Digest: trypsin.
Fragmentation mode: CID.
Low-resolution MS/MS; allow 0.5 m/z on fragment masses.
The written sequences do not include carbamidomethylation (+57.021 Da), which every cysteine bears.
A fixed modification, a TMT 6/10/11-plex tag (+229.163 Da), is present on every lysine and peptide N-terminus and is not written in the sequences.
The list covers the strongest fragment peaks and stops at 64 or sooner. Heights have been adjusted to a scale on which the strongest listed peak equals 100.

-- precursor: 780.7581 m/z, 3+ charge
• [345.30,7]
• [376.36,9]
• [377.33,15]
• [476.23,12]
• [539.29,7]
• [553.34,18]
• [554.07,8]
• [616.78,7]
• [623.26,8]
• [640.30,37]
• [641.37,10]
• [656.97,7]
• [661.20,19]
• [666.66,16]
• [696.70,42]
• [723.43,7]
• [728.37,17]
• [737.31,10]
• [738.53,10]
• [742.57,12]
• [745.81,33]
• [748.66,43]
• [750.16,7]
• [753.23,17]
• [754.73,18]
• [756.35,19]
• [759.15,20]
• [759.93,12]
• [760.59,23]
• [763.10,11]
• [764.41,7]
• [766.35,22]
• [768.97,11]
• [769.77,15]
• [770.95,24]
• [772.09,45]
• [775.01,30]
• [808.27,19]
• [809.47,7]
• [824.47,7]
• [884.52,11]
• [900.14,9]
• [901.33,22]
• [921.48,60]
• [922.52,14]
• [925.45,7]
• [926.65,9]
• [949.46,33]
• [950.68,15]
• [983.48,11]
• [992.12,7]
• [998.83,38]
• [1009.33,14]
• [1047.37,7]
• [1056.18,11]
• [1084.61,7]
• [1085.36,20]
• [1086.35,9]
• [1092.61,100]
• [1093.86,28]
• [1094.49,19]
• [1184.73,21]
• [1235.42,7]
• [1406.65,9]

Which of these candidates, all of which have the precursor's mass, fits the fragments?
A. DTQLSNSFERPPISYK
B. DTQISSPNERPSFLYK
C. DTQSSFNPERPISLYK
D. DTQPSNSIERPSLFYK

C; DTQSSFNPERPISLYK. b and y ions matched: 7 for A, 8 for B, 15 for C and 8 for D.

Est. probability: 0.99
Fragment annotation:
ion	m/z
b_1	345.30
y_1	376.36
y_2	539.29
b_8++	554.07
b_4	661.20
y_9++	666.66
b_10++	696.70
y_10++	723.43
precursor-H2O+++	775.01
b_14++	901.33
y_6	949.46
b_15++	983.48
y_15++	998.83
b_7	1009.33
b_9	1235.42